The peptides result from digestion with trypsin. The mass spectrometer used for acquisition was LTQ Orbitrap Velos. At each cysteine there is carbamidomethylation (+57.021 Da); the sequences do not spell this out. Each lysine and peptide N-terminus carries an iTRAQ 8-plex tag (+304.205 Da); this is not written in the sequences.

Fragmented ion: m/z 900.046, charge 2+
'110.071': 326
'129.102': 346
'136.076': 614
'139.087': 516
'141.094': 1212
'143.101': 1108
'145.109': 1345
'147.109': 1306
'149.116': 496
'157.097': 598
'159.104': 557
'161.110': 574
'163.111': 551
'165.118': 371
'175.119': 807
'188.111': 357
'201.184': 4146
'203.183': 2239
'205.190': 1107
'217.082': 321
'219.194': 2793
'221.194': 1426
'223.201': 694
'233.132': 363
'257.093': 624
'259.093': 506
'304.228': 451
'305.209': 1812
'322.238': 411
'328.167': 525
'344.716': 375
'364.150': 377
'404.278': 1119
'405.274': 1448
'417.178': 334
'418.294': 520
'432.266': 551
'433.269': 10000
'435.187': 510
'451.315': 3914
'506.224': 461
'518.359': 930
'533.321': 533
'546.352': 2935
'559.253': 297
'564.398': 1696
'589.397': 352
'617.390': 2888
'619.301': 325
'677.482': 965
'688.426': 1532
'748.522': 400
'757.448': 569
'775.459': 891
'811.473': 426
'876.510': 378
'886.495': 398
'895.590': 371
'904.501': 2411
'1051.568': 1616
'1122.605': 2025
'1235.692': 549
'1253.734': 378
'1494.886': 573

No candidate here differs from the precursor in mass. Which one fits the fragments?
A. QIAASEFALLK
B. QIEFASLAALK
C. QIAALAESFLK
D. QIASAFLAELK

It's A: QIAASEFALLK.

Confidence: 0.99
Labelled peaks: b1 433.269; y1 451.315; b2 546.352; b3 617.390; b6 904.501; b8 1122.605; tag ion 305.209; y2 564.398; b7 1051.568; b4 688.426; a1 405.274; y3 677.482; a2 518.359; b5 775.459; b5-18 757.448; b9 1235.692; int(ASEF) 435.187; y4 748.522; b6-18 886.495; y9 1253.734; a6 876.510; int(SEF) 364.150; y5 895.590; a3 589.397; int(SE) 217.082